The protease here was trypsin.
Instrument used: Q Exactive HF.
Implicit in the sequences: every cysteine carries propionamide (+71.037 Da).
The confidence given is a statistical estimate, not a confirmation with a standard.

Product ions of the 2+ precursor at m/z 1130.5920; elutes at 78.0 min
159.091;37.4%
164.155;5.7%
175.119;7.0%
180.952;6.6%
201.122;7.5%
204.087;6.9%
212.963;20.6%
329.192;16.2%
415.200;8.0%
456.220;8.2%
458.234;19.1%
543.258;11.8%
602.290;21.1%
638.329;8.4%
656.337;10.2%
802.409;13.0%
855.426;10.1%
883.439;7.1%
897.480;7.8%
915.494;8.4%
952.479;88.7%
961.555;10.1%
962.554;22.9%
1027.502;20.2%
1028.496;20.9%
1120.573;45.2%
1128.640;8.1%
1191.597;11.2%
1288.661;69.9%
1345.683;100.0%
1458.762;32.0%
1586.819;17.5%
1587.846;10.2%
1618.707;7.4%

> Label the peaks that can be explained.
159.09 -> imm W, 175.12 -> y1, 201.12 -> b2, 456.22 -> b4-H2O, 458.23 -> y4, 543.26 -> b5-H2O, 602.29 -> y6, 656.34 -> b6-H2O, 802.41 -> b7, 855.43 -> y9, 897.48 -> b8-H2O, 915.49 -> b8, 952.48 -> y10, 1120.57 -> y12, 1191.60 -> y13, 1288.66 -> y14, 1345.68 -> y15, 1458.76 -> y16, 1586.82 -> y17

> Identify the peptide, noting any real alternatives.
SLWSSLQLGPAPAPPGVGSPEGR
Est. probability: 0.99
Other possibilities: nothing close

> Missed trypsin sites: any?
None present.

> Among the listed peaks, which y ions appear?
y1, y4, y6, y9, y10, y12, y13, y14, y15, y16 and y17.

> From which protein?
ADP-dependent glucokinase (ADPGK, A2VE47), residues 34 to 56.

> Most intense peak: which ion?
It is y15 at m/z 1345.683: the last 15 residues (GPAPAPPGVGSPEGR), charge 1+.